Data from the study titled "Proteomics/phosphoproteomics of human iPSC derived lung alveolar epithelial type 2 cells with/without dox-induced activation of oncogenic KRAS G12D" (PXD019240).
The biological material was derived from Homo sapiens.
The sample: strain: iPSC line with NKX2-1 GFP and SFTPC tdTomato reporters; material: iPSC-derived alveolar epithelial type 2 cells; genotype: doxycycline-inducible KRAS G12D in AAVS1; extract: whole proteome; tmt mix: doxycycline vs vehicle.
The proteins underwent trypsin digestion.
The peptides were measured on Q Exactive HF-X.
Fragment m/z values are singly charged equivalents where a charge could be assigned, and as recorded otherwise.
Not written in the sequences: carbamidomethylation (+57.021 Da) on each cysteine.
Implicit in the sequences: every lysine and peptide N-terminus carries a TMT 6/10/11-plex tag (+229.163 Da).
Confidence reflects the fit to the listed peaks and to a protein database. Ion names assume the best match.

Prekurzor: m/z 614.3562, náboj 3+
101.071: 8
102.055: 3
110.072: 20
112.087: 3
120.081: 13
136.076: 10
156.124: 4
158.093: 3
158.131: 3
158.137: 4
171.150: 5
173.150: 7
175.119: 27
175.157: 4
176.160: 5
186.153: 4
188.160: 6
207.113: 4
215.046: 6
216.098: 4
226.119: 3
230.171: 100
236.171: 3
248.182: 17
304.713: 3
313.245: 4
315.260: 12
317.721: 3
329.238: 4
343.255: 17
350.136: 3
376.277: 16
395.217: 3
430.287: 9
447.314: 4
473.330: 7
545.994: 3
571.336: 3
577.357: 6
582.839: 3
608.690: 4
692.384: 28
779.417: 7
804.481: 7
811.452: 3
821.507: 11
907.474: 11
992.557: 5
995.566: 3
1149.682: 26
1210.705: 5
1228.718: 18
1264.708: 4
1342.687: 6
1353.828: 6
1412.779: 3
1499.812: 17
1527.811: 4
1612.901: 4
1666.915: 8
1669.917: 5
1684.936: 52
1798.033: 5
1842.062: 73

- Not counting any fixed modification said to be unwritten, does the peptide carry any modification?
  No reportable modification.

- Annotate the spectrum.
  y1 (175.119) | y5 (821.507) | y8 (1149.682) | y9 (1264.708) | b1 (343.255) | b2 (430.287) | b3 (577.357) | b4 (692.384) | b5 (779.417) | b6 (907.474) | y1-NH3 (158.093) | y5-NH3 (804.481) | a1 (315.260) | int. SFD (350.136) | Imm-Q (101.071) | Imm-R-NH3 (112.087) | Imm-F (120.081) | whole tag (230.171)

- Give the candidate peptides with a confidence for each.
  ISFDSQISTTKR (very strong, 99%)